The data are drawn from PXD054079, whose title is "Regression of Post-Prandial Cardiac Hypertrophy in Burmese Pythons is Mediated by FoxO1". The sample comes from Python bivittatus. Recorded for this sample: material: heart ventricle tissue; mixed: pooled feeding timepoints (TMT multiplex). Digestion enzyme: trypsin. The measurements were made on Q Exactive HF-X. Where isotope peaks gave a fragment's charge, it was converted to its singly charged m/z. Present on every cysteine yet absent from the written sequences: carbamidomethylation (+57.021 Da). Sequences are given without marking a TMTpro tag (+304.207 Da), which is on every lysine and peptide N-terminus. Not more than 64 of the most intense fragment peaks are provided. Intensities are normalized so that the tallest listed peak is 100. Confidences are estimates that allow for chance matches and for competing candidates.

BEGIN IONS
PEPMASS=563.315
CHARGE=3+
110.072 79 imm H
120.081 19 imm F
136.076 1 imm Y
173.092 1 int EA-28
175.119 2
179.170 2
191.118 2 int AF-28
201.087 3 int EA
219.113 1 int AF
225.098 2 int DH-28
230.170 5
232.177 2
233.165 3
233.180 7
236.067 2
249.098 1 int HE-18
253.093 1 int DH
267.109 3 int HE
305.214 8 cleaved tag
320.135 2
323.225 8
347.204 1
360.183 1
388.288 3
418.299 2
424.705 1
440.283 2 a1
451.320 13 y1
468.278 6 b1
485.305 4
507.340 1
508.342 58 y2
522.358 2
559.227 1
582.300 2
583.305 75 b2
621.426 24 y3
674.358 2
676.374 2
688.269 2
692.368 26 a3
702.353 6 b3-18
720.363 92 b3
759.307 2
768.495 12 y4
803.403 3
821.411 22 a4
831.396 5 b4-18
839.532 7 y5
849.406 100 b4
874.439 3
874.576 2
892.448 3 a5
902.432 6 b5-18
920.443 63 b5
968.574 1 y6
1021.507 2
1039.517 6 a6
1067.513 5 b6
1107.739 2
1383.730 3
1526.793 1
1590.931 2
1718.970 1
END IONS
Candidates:
  YDHEAFLGK (0.99)
Matched intensity: 90% | Bonds covered: 8 of 8 | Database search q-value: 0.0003 | Order not shown by the fragments: none